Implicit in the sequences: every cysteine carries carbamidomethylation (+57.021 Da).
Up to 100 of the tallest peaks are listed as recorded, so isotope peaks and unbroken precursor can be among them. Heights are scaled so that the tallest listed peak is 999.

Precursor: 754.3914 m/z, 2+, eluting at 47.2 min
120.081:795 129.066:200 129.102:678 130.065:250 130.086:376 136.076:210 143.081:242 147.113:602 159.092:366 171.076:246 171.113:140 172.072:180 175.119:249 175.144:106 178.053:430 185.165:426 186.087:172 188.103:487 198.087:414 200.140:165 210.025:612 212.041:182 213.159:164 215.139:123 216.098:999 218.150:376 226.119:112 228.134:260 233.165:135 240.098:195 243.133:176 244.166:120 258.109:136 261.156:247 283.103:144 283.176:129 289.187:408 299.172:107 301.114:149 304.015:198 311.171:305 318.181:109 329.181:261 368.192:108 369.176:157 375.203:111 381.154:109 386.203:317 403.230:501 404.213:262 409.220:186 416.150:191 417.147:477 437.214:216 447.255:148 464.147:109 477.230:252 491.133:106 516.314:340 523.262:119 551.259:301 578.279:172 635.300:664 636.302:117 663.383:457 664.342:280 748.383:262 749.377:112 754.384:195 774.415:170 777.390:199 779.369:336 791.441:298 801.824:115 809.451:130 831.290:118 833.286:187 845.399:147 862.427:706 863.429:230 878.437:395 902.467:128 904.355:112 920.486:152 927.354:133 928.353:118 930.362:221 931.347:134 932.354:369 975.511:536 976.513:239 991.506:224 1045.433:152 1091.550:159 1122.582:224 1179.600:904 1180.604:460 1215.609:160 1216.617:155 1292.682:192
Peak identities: 147.113: y1, 261.156: y2, 477.230: y4, 578.279: y5, 635.300: y6, 748.383: y7, 862.427: y8, 975.511: y9, 1122.582: y10, 1179.600: y11, 1292.682: y12, 216.098: b2, 329.181: b3, 386.203: b4, 129.102: y1-H2O, 130.086: y1-NH3, 845.399: y8-NH3, 198.087: b2-H2O, 311.171: b3-H2O, 368.192: b4-H2O, 369.176: b4-NH3, 188.103: a2, 318.181: internal-LGF, 375.203: internal-FIN, 120.081: immonium F, 636.302: y6 M+1, 863.429: y8 M+1, 976.513: y9 M+1, 1180.604: y11 M+1
Putative peptide: NTLGFINLGTSENK
Estimated probability: 0.99
Elemental formula: C65H106N18O23 | Mass error: +0.3 ppm | Matched intensity: 42% | Bonds covered: 11 of 13 | Protein match: Probable inactive 1-aminocyclopropane-1-carboxylate synthase-like protein 2 (ACCSL, Q4AC99) | Location: 166-179 | Protein's organism: Homo sapiens

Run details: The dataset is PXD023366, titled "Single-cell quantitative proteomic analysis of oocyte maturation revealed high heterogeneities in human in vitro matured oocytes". The sample material stems from Homo sapiens. The sample: material: oocyte (single cell); time: metaphase II; treatment: in vitro maturation. The proteins had been digested by trypsin. MS2 spectra: HCD, acquired on Q Exactive HF.